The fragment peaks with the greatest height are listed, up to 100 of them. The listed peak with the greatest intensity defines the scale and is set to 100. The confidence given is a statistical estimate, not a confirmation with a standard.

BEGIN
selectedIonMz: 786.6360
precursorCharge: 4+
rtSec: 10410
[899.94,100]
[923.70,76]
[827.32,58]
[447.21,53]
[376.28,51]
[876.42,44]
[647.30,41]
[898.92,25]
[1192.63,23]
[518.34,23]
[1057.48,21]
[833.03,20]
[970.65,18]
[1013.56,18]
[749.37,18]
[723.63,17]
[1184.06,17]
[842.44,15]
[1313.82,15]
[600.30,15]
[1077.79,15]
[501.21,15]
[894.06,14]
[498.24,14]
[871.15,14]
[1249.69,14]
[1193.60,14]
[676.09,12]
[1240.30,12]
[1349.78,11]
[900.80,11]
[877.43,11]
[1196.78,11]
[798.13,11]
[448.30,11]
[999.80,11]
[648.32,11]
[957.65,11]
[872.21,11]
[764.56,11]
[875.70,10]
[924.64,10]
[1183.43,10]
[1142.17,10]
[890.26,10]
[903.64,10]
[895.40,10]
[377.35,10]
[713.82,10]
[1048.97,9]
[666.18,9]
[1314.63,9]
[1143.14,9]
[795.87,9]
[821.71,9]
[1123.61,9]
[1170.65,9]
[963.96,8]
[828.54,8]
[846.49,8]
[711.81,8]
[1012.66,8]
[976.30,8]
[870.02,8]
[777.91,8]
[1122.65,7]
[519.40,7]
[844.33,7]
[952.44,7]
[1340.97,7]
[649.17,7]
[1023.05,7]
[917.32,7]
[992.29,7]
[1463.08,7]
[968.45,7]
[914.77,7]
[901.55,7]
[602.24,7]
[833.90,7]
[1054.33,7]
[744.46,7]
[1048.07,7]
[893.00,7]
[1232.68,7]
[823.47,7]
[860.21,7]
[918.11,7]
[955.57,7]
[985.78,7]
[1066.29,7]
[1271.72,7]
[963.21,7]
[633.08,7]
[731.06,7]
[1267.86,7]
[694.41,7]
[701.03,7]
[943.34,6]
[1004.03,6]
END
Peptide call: SFPSYYTSHVQEEQIEVEETIEAAK[TMT6plex] (firm, 99%)
Modified residues: a TMT 6/10/11-plex tag on K25; Mass error: -1.2 ppm; Species: Homo sapiens; Measured neutral mass: 3142.515 Da
Labelled peaks: y1 (376.28) | y2 (447.21) | y3 (518.34) | y4 (647.30) | y11(2+) (731.06) | y14(2+) (923.70) | y23(3+) (970.65) | b7 (846.49) | b12(2+) (713.82) | b14(2+) (842.44) | b15(2+) (898.92) | b18(2+) (1077.79) | b19(2+) (1142.17) | b20(2+) (1192.63) | b22(2+) (1313.82) | y3-NH3 (501.21) | y1+i (377.35) | y2+i (448.30) | y3+i (519.40) | y4+i (648.32)

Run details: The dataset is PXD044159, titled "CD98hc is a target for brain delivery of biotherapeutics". The sample comes from Homo sapiens. Proteins were digested with trypsin. Instrument and fragmentation method: Orbitrap Fusion, CID. The fragment scans are low resolution (about ±0.5 m/z).